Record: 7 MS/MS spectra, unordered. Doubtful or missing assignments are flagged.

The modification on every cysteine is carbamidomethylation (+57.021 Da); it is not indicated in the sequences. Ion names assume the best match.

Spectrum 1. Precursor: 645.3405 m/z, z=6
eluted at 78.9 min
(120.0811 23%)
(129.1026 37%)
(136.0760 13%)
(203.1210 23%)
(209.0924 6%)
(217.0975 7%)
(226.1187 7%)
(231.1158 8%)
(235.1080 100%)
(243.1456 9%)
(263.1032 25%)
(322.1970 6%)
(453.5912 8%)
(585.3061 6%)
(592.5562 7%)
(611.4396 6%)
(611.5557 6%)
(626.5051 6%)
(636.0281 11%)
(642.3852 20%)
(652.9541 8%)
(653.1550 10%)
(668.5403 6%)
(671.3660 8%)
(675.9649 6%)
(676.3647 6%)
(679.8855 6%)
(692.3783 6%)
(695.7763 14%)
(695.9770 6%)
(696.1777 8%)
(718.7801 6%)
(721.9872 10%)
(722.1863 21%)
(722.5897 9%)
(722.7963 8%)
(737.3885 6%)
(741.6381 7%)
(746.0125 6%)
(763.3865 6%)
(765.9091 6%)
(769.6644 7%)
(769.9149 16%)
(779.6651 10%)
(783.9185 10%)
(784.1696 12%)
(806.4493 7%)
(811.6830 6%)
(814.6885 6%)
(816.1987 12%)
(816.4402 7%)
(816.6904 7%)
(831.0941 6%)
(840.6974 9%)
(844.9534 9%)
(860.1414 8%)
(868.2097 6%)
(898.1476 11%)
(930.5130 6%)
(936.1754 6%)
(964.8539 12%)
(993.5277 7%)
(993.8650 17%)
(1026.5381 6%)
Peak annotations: 642.3852: y6; 679.8855: y12(2+); 453.5912: y12(3+); 737.3885: y13(2+) +D; 993.5277: y27(3+); 263.1032: b2 +DF; 671.3660: y12-17(2+); 235.1080: a2; 120.0811: immonium F; 993.8650: y27(3+)+i
Candidate: DFMVNKGPSSLDFVTRKSPSSLDHSIKNHPGKDLL (0.60)
Measured neutral mass: 3865.999 Da

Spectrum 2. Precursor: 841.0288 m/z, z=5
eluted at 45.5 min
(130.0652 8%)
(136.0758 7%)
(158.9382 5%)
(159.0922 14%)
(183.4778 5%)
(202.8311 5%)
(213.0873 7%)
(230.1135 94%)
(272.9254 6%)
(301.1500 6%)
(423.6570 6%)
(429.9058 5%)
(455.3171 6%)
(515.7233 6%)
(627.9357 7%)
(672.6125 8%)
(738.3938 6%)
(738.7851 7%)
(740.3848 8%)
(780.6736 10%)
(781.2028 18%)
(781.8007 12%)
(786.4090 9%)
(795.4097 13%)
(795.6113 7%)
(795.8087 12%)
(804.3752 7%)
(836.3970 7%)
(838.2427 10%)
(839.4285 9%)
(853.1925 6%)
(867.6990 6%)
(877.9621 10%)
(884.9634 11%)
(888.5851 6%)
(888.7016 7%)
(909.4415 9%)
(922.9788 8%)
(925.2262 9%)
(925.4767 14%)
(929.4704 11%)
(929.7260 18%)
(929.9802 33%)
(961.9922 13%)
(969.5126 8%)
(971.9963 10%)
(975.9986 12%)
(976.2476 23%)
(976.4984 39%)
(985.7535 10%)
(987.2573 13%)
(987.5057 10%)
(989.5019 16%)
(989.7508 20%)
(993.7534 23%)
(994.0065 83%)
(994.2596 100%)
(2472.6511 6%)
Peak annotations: -
Candidate: unassigned
Measured neutral mass: 4200.108 Da

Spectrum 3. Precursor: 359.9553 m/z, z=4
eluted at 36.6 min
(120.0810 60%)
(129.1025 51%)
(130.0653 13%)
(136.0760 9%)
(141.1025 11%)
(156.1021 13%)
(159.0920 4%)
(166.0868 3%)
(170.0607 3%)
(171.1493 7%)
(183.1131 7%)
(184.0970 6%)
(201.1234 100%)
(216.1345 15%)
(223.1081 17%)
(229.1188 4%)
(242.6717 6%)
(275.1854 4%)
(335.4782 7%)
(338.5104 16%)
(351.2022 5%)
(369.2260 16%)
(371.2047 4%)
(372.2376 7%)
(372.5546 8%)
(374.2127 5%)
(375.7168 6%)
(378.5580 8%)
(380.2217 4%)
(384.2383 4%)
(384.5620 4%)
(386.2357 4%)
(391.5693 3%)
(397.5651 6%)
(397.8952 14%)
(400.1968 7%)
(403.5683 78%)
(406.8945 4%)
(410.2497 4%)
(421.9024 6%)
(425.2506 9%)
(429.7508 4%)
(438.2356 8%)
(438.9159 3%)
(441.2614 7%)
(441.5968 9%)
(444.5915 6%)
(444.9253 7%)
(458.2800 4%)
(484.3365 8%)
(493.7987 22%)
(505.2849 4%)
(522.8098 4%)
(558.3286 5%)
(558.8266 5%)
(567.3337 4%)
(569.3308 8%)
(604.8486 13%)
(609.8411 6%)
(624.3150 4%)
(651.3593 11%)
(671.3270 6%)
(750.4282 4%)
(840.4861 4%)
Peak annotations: 223.1081: y2 +FG; 351.2022: y3 +K; 438.2356: y4 +S; 624.3150: y5 +W; 505.2849: y8(2+) +RKT; 569.3308: y9(2+) +K; 604.8486: y10(2+) +A; 403.5683: y10(3+); 441.2614: y11(3+) +I; 229.1188: b2 +DI; 201.1234: a2; 216.1345: int. SK; 484.3365: int. AKRK; 120.0810: immonium F; 159.0920: immonium W; 441.5968: y11(3+)+i
Candidate: DIAKRKTWSKFG (0.98)
Elemental formula: C66H105N19O17; Measured neutral mass: 1435.792 Da

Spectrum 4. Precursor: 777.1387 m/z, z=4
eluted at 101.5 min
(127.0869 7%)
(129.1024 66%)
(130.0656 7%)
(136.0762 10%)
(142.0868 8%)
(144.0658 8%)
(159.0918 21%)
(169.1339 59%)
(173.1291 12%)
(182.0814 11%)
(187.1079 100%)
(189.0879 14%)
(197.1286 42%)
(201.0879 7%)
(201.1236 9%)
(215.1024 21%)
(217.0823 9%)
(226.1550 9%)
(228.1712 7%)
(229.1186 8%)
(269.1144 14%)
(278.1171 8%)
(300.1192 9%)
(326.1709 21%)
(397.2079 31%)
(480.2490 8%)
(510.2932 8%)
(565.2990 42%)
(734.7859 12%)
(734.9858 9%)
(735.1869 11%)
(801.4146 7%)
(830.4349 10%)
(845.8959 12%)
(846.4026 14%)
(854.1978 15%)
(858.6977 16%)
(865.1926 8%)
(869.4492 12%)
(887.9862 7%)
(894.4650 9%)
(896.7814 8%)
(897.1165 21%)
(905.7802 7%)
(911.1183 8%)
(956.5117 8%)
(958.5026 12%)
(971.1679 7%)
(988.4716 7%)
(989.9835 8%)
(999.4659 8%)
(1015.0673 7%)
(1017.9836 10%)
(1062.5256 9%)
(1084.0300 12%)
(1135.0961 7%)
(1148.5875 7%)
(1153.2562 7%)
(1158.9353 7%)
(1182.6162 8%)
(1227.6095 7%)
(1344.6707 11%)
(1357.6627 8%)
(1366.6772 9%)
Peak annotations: 278.1171: y2 +CV; 999.4659: y9; 845.8959: y15(2+); 1017.9836: y19(2+); 897.1165: y24(3+); 217.0823: b2 +DT; 830.4349: b7; 958.5026: b8 +Q; 300.1192: b3-18; 189.0879: a2; 159.0918: immonium W; 846.4026: y15(2+)+i
Candidate: DTTVKVWQLGSSISNFTLEGHEKGVNCV (0.90)
Elemental formula: C135H213N37O45S; Measured neutral mass: 3104.526 Da

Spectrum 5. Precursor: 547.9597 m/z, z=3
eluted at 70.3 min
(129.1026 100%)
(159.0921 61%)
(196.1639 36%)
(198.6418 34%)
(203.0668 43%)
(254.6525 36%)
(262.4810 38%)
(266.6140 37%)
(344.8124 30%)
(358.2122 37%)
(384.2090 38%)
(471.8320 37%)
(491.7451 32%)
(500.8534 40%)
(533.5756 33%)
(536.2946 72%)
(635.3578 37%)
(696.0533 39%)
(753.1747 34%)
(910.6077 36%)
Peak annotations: -
Candidate: no peptide assigned
Measured neutral mass: 1640.857 Da

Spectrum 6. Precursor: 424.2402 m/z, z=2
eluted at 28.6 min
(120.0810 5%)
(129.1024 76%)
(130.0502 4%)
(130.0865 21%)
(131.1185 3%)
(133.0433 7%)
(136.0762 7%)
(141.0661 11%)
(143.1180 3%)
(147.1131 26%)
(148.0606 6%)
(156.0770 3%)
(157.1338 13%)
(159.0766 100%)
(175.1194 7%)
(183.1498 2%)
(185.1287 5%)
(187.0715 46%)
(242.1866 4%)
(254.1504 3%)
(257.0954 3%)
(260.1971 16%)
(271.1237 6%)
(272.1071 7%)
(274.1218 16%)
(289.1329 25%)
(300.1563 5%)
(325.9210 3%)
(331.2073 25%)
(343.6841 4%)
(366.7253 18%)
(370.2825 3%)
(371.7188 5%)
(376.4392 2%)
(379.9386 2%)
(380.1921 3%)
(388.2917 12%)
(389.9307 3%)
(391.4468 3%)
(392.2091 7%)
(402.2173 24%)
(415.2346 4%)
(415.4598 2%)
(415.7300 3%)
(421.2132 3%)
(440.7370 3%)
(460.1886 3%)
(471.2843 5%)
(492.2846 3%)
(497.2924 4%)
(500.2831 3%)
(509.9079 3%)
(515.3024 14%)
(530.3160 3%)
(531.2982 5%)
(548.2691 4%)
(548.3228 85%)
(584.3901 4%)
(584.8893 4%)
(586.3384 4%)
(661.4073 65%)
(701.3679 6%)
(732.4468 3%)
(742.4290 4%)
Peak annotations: 147.1131: y1 +K; 260.1971: y2 +L; 388.2917: y3 +K; 548.3228: y4 +C; 661.4073: y5 +L; 331.2073: y5(2+); 732.4468: y6 +A; 366.7253: y6(2+); 187.0715: b2 +DA; 300.1563: b3 +L; 460.1886: b4 +C; 701.3679: b6 +KL; 129.1024: y1-18; 130.0865: y1-17; 242.1866: y2-18; 370.2825: y3-18; 530.3160: y4-18; 531.2982: y4-17; 159.0766: a2; 415.2346: parent-18(2+); 415.7300: parent-17(2+); 157.1338: int. AL-28; 185.1287: int. AL; 274.1218: int. LC; 289.1329: int. CK; 402.2173: int. LCK; 515.3024: int. LCKL; 133.0433: immonium C(cam)
Candidate: DALCKLK (0.98)
Elemental formula: C36H66N10O11S; Measured neutral mass: 846.466 Da

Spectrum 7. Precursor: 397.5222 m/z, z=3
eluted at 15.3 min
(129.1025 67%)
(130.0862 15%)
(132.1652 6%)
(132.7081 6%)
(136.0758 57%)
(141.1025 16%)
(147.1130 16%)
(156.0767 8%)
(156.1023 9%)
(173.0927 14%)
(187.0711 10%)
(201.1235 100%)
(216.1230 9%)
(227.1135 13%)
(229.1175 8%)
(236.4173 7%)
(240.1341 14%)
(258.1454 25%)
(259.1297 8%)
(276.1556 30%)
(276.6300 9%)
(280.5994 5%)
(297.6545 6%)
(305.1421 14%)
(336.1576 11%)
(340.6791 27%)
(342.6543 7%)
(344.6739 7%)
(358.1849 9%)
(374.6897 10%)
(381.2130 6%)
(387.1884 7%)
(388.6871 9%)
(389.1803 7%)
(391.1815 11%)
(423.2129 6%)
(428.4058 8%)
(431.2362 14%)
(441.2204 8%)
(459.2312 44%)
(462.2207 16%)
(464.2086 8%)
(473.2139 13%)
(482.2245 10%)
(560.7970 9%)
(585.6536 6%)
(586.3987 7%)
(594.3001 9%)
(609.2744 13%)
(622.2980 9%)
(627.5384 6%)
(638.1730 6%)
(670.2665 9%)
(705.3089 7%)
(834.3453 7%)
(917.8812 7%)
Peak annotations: 147.1130: y1 +K; 276.1556: y2 +E; 391.1815: y3 +D; 462.2207: y4 +A; 705.3089: y6 +EN; 834.3453: y7 +E; 229.1175: b2 +DI; 129.1025: y1-18; 130.0862: y1-17; 258.1454: y2-18; 259.1297: y2-17; 473.2139: y8-17(2+); 201.1235: a2; 387.1884: int. KEE
Candidate: DIKEENADEK (0.99)
Elemental formula: C48H79N13O22; Measured neutral mass: 1189.545 Da

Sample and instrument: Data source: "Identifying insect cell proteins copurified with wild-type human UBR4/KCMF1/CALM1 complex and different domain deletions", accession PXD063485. This one is from Trichoplusia ni. The proteins underwent Asp-N digestion. Setup: Orbitrap Exploris 480, HCD.